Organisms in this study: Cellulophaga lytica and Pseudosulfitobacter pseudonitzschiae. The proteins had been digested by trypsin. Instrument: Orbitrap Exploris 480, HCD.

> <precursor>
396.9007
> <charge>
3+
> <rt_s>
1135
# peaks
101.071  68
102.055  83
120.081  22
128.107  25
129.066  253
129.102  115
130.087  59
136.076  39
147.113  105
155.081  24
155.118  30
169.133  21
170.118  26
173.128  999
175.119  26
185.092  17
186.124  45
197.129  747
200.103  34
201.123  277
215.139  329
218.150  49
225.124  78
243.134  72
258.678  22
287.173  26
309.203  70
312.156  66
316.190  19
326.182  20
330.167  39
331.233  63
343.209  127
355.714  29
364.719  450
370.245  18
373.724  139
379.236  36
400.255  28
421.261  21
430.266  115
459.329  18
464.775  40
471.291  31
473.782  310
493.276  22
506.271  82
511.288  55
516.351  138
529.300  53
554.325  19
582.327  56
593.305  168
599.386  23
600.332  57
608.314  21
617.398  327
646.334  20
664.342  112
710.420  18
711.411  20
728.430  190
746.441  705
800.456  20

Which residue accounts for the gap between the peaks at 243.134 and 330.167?
The peaks are 87.033 apart, matching serine (S) with residue mass 87.032.

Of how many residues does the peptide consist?
11 residues long.

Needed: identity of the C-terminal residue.
Lysine, i.e. K.

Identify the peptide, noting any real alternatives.
#1 EISIETGKLAK (0.99)

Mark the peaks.
102.055: a1
129.102: y1-H2O
130.087: y1-NH3
147.113: y1
186.124: internal GK
201.123: y2-NH3
215.139: a2
218.150: y2
225.124: b2-H2O
243.134: b2
258.678: y5++
287.173: internal TGK
309.203: y6++
312.156: b3-H2O
316.190: y9+++
330.167: b3
331.233: y3
364.719: y7-H2O++
370.245: internal GKLA
373.724: y7++
400.255: internal TGKL
421.261: y8-H2O++
430.266: y8++
459.329: y4
464.775: y9-H2O++
473.782: y9++
516.351: y5
599.386: y6-H2O
617.398: y6
728.430: y7-H2O
746.441: y7